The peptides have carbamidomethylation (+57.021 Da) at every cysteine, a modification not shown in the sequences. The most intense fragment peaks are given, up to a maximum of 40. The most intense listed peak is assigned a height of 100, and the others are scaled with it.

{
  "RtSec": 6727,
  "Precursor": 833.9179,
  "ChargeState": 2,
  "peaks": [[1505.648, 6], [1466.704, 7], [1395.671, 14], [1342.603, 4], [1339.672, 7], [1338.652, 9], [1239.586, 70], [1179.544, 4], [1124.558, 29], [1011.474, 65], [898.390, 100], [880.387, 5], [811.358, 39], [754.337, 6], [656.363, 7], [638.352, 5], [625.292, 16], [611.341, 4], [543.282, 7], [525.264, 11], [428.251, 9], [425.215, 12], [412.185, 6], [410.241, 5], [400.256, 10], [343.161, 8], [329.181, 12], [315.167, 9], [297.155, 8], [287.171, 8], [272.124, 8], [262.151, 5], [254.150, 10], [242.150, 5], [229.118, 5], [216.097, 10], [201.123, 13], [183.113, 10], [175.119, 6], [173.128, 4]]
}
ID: LSAGVDLLSGEAEYSR, 99%
Mods: none
Precursor error: +0.2 ppm
Bond coverage: 13 of 15
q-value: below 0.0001
Protein: Outer membrane protein beta-barrel domain-containing protein (B9G79_08910, A0A1Z3N886)
Position in protein: 61-76
Measured neutral mass: 1665.821 Da
Fragment assignments: 173.13 a(2), 175.12 y(1), 183.11 b(2)-18, 201.12 b(2), 216.10 internal SAG, 229.12 internal DL, 254.15 b(3)-18, 262.15 y(2), 272.12 internal GVD, 315.17 internal SAGV, 329.18 b(4), 343.16 internal AGVD, 400.26 a(5), 410.24 b(5)-18, 425.22 y(3), 428.25 b(5), 525.26 b(6)-18, 543.28 b(6), 625.29 y(5), 638.35 b(7)-18, 656.36 b(7), 754.34 y(6), 811.36 y(7), 880.39 y(8)-18, 898.39 y(8), 1011.47 y(9), 1124.56 y(10), 1239.59 y(11), 1338.65 y(12), 1395.67 y(13), 1466.70 y(14)

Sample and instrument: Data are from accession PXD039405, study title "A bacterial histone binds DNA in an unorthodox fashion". The proteins had been digested by trypsin. The experiment used HCD for fragmentation.